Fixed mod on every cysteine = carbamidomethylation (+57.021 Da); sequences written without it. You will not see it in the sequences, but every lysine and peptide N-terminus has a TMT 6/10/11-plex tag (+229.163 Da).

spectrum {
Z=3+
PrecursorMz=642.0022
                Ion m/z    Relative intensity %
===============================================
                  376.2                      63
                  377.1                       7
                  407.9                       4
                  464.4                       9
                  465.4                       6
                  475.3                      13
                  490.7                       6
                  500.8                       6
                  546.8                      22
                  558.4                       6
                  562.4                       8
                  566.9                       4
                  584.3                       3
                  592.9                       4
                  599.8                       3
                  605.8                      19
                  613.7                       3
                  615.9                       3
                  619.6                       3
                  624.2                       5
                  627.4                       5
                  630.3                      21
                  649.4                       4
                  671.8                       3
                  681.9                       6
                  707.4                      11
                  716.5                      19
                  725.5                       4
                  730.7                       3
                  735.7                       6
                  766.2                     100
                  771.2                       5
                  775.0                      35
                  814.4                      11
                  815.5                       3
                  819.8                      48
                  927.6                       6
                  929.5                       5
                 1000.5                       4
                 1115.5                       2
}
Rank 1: LFEFYADCSSVK
Assignment confidence: 0.99
PTMs: only the fixed ones | Elemental formula: C83[13C]8H136N16[15N]2O25S | Mass error: -0.3 ppm | From protein: Protein SLA2 (SLA2, P33338) | Position in protein: 235-246 | Taxon: Saccharomyces cerevisiae | Neutral mass: 1922.985 Da
Marked peaks: 376.2 is y1, 377.1 is y1 isotope, 475.3 is y2, 500.8 is b6++, 558.4 is b7++, 562.4 is y3, 649.4 is y4, 681.9 is b9++, 716.5 is b10-H2O++, 725.5 is b10++, 775.0 is b11++, 929.5 is b5, 1000.5 is b6, 1115.5 is b7

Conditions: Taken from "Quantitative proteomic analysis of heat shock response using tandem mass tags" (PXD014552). The sample material stems from Saccharomyces cerevisiae. Sample conditions: run type: fraction series; method: TMT 2-plex, multinotch SPS-MS3, Orbitrap Fusion; fraction: super-fraction 10. MS2 resolution: low (0.5 m/z tolerance).